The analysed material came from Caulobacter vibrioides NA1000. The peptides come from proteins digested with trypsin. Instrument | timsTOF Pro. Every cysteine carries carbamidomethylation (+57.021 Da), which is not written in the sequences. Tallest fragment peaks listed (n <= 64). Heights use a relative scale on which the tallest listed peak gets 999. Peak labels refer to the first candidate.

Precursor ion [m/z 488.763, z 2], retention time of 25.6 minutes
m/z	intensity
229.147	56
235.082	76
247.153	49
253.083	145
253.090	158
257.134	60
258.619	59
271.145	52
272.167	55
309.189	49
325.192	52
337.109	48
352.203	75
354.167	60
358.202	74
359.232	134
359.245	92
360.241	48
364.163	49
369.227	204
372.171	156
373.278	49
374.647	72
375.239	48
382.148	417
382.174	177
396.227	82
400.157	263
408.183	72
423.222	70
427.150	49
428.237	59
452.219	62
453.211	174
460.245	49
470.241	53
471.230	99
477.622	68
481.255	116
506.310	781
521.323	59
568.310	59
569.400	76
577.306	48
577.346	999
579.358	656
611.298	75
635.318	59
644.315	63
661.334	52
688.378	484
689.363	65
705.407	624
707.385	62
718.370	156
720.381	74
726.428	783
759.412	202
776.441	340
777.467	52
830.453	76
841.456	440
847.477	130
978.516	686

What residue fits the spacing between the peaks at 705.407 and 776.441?
The gap amounts to 71.034; the matching residue is alanine (A) at residue mass 71.037.

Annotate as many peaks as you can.
359.245 is y3 +LAR, 506.310 is y4 +F, 577.346 is y5 +A, 705.407 is y6 +Q, 776.441 is y7 +A, 847.477 is y8 +A, 688.378 is y6-NH3, 759.412 is y7-NH3, 830.453 is y8-NH3, 382.174 is b4-H2O, 453.211 is b5-H2O

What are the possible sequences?
EAAQAFLAR
How sure: near certain
Alternatives: none found
Apparently also in the isolation window: HDFPLPPR (2+), giving 369.227 is y3, 579.358 is y5, 726.428 is y6, 841.456 is y7